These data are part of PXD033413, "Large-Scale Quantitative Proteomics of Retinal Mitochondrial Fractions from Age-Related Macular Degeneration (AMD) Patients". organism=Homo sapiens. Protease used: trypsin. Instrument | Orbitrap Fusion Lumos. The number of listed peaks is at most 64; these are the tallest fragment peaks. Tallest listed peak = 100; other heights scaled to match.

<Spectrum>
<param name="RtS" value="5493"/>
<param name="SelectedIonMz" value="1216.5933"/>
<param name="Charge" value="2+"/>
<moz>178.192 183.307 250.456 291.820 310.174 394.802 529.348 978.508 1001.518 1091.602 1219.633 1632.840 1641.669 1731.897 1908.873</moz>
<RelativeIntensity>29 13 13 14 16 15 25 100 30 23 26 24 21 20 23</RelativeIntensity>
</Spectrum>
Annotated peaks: y9 978.508, y10 1091.602, y11 1219.633, y15 1632.840, y16 1731.897
Candidate sequences: {"[Acetyl]-MEEPTAVEGQVQLPSPHQGSLR": 0.60}
Observed mass: 2431.172 Da